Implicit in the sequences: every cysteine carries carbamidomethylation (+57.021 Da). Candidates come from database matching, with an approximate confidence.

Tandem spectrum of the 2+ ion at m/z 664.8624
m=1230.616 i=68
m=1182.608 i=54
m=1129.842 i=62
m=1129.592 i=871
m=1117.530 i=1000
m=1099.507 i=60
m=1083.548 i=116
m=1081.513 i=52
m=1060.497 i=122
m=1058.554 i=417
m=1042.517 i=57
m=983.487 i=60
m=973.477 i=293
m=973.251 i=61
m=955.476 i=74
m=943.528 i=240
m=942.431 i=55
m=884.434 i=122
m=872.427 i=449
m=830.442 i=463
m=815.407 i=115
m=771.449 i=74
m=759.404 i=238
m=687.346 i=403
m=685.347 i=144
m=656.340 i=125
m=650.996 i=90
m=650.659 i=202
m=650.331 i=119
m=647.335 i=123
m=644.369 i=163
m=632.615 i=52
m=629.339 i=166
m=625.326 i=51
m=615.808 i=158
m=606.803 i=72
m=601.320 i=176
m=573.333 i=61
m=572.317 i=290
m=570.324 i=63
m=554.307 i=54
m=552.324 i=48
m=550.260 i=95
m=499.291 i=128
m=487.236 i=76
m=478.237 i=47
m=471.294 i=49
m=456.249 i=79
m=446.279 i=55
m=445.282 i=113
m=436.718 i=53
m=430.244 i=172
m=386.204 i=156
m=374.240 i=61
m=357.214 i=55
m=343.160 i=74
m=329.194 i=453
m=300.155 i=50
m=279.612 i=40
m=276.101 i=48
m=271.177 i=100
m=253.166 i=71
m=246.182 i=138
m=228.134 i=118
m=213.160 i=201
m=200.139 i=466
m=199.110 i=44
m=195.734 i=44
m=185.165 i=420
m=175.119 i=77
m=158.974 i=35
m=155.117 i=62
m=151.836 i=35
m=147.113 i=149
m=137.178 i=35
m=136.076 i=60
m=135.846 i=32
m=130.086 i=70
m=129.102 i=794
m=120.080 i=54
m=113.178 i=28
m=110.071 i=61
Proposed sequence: AKADLADAQAQVK
Est. probability: 0.99
Close rivals: nothing close
Calculated monoisotopic mass: 1327.7096 Da
Error: +0.5 ppm
Matched intensity: 46%
Bonds covered: 12 of 12
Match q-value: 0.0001
Residues the ladder does not order: none
Peak labels: y1-H2O = 129.102, y1-NH3 = 130.086, y1 = 147.113, b2 = 200.139, y2 = 246.182, b3-H2O = 253.166, b3 = 271.177, ADL internal = 300.155, y3-NH3 = 357.214, y3 = 374.240, b4 = 386.204, y4 = 445.282, a5 = 471.294, b10²⁺ = 478.237, b5 = 499.291, b6-H2O = 552.324, b6 = 570.324, y5 = 573.333, y12²⁺ = 629.339, y6 = 644.369, prec-NH3²⁺ = 656.340, b7 = 685.347, y7 = 759.404, y8 = 830.442, b9 = 884.434, y9 = 943.528, b10 = 955.476, y10 = 1058.554, b11 = 1083.548, y11 = 1129.592, b12 = 1182.608

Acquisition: Proteins were cut into peptides with trypsin. The fragmentation method was HCD, and the measurements were made on LTQ Orbitrap.